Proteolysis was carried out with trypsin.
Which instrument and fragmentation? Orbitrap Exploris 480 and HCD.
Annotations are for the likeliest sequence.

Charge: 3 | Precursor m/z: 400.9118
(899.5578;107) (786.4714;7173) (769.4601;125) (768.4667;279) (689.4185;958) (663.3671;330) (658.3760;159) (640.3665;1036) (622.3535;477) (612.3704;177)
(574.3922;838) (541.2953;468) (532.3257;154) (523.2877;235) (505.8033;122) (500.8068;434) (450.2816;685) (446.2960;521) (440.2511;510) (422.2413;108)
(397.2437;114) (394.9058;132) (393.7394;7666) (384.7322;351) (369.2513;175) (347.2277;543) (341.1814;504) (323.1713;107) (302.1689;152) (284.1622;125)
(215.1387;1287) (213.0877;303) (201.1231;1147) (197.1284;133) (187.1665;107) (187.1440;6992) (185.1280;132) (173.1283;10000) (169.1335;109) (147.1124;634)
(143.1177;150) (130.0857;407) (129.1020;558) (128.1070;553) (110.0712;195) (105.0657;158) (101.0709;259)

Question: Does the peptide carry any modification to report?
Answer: No modification to report.

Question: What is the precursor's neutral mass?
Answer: The m/z less the proton mass (1.00728), all multiplied by 3, is 1199.714 Da.

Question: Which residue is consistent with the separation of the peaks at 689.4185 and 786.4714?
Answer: Measured gap 97.0529 versus residue mass 97.0528: a match to proline (P).

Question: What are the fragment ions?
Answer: 173.1283 a2; 393.7394 y7^2; 786.4714 y7; 215.1387 y4-17^2; 201.1231 b2; 640.3665 internal-PDKVTV; 689.4185 y6; 574.3922 y5; 450.2816 y8^2; 147.1124 y1; 129.1020 y1-18; 347.2277 y3; 446.2960 y4; 440.2511 internal-PDKV; 341.1814 internal-PDK; 541.2953 internal-PDKVT; 500.8068 y9^2; 130.0857 y1-17; 384.7322 y7-18^2; 213.0877 internal-PD; 768.4667 y7-18; 302.1689 b3; 394.9058 precursor-18^3; 284.1622 b3-18; 397.2437 b4-18; 899.5578 y8

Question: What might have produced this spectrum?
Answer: SITLPDKVTVK
Confidence: high

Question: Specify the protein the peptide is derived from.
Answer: Large ribosomal subunit protein uL6 (rplF, B2UQM5), residues 8 to 18.

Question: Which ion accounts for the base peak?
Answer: The peak at m/z 173.1283 is a2: the first 2 residues (SI), charge 1+, minus CO.